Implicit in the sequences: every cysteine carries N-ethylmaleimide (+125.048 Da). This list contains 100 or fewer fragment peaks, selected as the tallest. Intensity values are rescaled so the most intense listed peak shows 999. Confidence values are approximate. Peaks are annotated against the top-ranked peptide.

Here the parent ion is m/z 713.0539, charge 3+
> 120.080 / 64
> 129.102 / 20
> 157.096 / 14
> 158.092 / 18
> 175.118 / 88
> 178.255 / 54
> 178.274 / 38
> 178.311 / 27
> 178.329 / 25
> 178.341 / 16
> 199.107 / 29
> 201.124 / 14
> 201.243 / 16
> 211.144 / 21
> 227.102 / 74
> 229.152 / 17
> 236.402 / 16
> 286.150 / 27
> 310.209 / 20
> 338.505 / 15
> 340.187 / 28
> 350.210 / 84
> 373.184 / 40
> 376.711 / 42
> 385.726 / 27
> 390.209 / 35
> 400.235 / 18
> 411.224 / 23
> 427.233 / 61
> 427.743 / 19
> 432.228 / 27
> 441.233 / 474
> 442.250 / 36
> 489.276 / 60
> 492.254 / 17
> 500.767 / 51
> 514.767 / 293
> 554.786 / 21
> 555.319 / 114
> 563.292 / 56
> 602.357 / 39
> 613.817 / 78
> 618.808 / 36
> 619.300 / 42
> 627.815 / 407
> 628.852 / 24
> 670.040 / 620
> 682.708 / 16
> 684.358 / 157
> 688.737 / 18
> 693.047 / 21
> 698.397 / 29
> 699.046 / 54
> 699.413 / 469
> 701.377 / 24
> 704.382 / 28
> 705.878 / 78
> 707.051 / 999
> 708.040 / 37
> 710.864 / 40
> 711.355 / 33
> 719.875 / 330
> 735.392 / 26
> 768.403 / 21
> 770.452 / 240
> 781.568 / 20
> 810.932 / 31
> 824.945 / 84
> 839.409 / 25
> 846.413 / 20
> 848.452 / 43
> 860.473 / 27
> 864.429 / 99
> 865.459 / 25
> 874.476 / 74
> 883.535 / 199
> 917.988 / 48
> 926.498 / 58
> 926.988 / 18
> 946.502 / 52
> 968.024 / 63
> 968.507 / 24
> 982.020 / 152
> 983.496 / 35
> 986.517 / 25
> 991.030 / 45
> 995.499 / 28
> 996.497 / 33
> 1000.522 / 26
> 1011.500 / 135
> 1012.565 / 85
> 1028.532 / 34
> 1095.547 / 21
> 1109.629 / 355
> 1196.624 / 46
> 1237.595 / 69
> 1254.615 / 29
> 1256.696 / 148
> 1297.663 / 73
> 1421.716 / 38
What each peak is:
- 120.080: F immonium
- 129.102: internal GV-CO
- 157.096: internal GV
- 158.092: y1-NH3
- 175.118: y1
- 199.107: internal PE-CO
- 211.144: internal PL
- 227.102: internal PE
- 286.150: b2
- 340.187: internal PEL
- 350.210: y7 2+
- 373.184: y4-NH3
- 376.711: b7 2+
- 385.726: y8 2+
- 390.209: y4
- 411.224: internal PELA
- 432.228: b8-H2O 2+
- 441.233: b8 2+
- 442.250: b3
- 489.276: y5
- 514.767: b9 2+
- 554.786: b10-NH3 2+
- 555.319: y11 2+
- 563.292: b10 2+
- 602.357: y6
- 618.808: b11-H2O 2+
- 619.300: b11-NH3 2+
- 627.815: b11 2+
- 628.852: y12 2+
- 670.040: y19 3+
- 684.358: b12 2+
- 699.413: y7
- 707.051: prec-H2O 3+
- 710.864: b13-H2O 2+
- 711.355: b13-NH3 2+
- 719.875: b13 2+
- 735.392: b7-NH3
- 768.403: b14 2+
- 770.452: y8
- 824.945: b15 2+
- 848.452: y17 2+
- 864.429: b8-NH3
- 874.476: b16 2+
- 883.535: y9
- 917.988: b17 2+
- 926.498: y18 2+
- 946.502: b18 2+
- 982.020: b19 2+
- 1011.500: b9-NH3
- 1012.565: y10
- 1028.532: b9
- 1109.629: y11
- 1237.595: b11-NH3
- 1254.615: b11
- 1256.696: y12
- 1421.716: b13-NH3
Putative peptide: ERRPGGVEFPELAPLVSGAR, probability 50%; else ERRPGGVEFPEIAPLVSGAR, probability 50%

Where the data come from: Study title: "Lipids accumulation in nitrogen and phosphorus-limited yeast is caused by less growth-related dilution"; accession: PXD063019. The study's record names Yarrowia lipolytica and Rhodotorula toruloides. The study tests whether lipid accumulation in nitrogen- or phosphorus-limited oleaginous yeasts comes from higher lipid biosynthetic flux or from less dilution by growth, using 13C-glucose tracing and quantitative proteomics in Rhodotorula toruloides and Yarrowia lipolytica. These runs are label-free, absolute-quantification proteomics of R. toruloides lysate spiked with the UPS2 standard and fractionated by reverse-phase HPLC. Peptides were produced with trypsin as the protease. Peptides were fragmented with HCD.